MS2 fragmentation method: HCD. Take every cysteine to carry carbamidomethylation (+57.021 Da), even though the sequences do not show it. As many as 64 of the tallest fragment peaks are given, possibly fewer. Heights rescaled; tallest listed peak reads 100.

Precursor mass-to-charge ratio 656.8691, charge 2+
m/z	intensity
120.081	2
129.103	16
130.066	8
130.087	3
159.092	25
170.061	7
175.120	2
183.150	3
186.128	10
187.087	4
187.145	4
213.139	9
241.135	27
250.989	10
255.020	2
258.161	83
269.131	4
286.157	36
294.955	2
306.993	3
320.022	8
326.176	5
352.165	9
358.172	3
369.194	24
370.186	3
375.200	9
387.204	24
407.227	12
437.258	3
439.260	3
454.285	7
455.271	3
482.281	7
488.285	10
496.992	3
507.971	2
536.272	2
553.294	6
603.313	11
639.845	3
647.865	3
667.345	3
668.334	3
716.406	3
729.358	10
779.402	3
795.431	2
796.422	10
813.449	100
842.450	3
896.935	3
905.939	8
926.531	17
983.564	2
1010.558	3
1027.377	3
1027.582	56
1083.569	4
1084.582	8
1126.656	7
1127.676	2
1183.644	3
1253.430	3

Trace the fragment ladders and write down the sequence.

The precursor ion (m/z 656.8691, charge 2+) has a neutral mass of 1311.724 Da.

y series, read from the C-terminus, beginning at water plus a proton (19.018):
y? 375.200: +356.182 = a stretch of undetermined residues
y? 488.285: +113.085 = L/I
y? 603.313: +115.028 = D
y? 716.406: +113.093 = L/I
y? 813.449: +97.043 = P
y? 926.531: +113.082 = L/I
y? 1027.582: +101.051 = T
y? 1126.656: +99.074 = V
MH+ minus the last y ion: 186.07 = W

The b series is read from the N-terminus and starts from a proton (1.007):
b2 286.157: +285.150 = a gap consistent with E + R, or V + W
b3 387.204: +101.047 = T

What the steps support is WVTLPLDL<356.182>; they leave the rest open. L is written for L/I.

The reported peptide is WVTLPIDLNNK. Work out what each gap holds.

The gap of 356.182 is NNK, calculated 356.181.
Calculated mass 1311.719 Da; observed 1311.724 Da.

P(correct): 99%
Peak identities:
- y7, 813.45
- a2, 258.16
- y9, 1027.58
- b2, 286.16
- immonium W, 159.09
- b3, 387.20
- b3-H2O, 369.19
- y8, 926.53
- y1-H2O, 129.10
- y7²⁺, 407.23
- y5, 603.31
- y7-NH3, 796.42
- y4, 488.29
- y3, 375.20
- y10, 1126.66
- b4-H2O, 482.28
- precursor-H2O²⁺, 647.87
- internal PIDLNN, 667.35
- y6, 716.41
- internal LPID, 439.26
- y9-NH3, 1010.56
- y3-NH3, 358.17
- y1-NH3, 130.09
- y7-H2O, 795.43